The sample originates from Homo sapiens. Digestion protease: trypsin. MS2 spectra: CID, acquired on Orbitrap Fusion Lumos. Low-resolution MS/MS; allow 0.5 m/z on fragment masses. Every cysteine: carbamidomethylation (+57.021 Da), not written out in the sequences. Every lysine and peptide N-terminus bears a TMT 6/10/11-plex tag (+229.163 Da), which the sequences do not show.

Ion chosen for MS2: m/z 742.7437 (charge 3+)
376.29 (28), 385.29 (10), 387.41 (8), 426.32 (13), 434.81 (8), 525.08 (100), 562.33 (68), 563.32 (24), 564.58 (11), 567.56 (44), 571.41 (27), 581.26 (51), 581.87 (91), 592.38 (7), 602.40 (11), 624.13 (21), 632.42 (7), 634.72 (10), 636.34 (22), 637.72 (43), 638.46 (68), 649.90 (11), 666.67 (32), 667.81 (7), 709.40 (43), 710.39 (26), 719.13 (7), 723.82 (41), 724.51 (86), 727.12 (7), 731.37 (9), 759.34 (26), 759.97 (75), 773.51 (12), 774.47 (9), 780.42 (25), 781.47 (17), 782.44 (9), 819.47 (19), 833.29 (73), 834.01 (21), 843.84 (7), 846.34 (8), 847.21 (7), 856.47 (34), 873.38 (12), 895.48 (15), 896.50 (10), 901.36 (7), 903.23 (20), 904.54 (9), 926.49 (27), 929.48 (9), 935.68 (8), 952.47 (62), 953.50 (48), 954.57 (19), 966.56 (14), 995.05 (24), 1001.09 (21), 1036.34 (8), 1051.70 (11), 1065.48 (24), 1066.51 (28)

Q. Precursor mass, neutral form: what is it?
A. 2225.209 Da, which is the difference m/z − 1.00728 multiplied by 3.

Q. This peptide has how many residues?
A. A total of 15 residues.

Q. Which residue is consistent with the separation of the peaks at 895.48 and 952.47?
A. gap=56.99; residue=glycine (G); residue mass=57.02

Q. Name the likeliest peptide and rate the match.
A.
* PVPLHCDIIGDAFWK | almost certain

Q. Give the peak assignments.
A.
| m/z | ion |
|---|---|
| 525.08 | b(7)++ |
| 833.29 | b(13)++ |
| 562.33 | y(2) |
| 952.47 | y(6) |
| 581.26 | b(8)++ |
| 953.50 | y(6) iso1 |
| 637.72 | b(9)++ |
| 709.40 | y(3) |
| 723.82 | b(11)++ |
| 666.67 | b(10)++ |
| 376.29 | y(1) |
| 759.34 | b(12)++ |
| 710.39 | y(3) iso1 |
| 780.42 | y(4) |
| 563.32 | y(2) iso1 |
| 1065.48 | y(7) |
| 636.34 | b(4) |
| 895.48 | y(5) |
| 426.32 | b(2) |
| 773.51 | b(5) |
| 896.50 | y(5) iso1 |
| 387.41 | b(5)++ |
| 901.36 | y(13)++ |